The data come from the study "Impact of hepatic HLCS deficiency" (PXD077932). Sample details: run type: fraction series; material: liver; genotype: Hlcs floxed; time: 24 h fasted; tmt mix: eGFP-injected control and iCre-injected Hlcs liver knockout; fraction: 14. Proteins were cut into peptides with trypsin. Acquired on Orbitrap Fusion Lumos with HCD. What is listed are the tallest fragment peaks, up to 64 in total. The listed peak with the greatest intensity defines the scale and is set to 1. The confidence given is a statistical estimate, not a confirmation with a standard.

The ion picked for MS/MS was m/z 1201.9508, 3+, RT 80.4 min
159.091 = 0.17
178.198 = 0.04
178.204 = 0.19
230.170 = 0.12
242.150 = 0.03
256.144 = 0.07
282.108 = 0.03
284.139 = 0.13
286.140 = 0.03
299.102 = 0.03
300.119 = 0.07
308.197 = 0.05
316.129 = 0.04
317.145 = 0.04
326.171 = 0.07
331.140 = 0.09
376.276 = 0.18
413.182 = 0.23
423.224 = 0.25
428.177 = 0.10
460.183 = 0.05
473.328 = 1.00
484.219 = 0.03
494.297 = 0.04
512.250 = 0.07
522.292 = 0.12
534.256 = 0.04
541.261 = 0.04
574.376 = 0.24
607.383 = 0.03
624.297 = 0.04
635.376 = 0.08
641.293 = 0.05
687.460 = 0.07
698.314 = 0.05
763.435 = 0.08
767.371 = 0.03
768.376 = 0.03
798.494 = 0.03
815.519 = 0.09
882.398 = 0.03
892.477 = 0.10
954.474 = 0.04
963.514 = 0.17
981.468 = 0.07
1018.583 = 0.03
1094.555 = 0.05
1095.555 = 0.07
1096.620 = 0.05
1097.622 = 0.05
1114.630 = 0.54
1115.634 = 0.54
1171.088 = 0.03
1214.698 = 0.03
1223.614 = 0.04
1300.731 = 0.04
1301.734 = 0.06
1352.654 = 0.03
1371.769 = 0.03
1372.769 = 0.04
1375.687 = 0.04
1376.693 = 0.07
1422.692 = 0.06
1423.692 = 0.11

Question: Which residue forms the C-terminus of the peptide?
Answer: That is lysine (K).

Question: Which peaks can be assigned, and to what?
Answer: 376.28 y1 +K[TMT6plex], 473.33 y2 +P, 574.38 y3 +T, 687.46 y4 +L, 815.52 y5 +Q, 1114.63 y8 +PSD, 1300.73 y10 +SV, 1371.77 y11 +A, 331.14 b3 +SGW, 460.18 b4 +E, 767.37 b7 +PPL, 882.40 b8 +D, 981.47 b9 +V, 1094.56 b10 +L, 1422.69 b13 +QEA, 798.49 y5-NH3, 1096.62 y8-H2O, 242.15 LQ internal, 256.14 PW-CO internal, 282.11 PSD-H2O internal, 284.14 PW internal, 286.14 VEG internal, 300.12 PSD internal, 308.20 PPL internal, 316.13 WE internal, 326.17 PLD internal, 413.18 WEP internal, 423.22 PPLD internal, 428.18 PSDQ internal, 484.22 EAPW internal, 512.25 PWEV internal, 522.29 PPLDV internal, 541.26 PSDQL internal, 635.38 PPLDVL internal, 641.29 PWEVE internal, 698.31 PWEVEG internal, 159.09 W immonium, 230.17 whole tag, 1095.56 b10+i, 1097.62 y8-H2O+i, 1115.63 y8+i, 1301.73 y10+i, 1372.77 y11+i, 1423.69 b13+i

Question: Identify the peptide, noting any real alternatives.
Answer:
1) SGWEPPLDVLQEAPWEVEGLASVPSDQLTPK[TMT6plex] | high, 99%